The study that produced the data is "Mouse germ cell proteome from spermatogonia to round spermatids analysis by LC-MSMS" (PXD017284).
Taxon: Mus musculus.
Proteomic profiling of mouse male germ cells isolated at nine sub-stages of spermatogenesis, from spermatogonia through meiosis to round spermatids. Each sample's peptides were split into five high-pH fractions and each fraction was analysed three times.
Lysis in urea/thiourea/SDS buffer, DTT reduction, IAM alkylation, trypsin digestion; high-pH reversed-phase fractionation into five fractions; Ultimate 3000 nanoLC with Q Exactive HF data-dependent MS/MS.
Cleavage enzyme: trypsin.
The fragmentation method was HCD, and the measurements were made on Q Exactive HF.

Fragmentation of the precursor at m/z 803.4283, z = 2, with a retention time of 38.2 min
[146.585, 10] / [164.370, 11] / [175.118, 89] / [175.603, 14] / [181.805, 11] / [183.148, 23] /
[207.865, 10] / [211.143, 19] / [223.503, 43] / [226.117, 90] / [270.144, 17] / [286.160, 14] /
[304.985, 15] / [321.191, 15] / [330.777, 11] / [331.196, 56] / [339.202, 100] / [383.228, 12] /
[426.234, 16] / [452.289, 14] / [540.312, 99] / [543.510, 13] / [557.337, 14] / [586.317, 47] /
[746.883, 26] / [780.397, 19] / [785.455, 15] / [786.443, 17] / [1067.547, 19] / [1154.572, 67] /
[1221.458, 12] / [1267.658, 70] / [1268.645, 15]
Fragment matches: 183.148 = a2, 211.143 = b2, 226.117 = int PQ, 321.191 = b3-H2O, 331.196 = y3, 339.202 = b3, 426.234 = int PQLS, 452.289 = b4, 586.317 = y6, 746.883 = y15^2, 780.397 = y8, 1067.547 = y11, 1154.572 = y12, 1267.658 = y13
ID: LPQLSTSVGHGPTPSK
Estimated confidence: confident
Molecular formula: C70H116N20O23; Precursor error: -6.3 ppm; Intensity explained: 57%; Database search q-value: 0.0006; Measured neutral mass: 1604.842 Da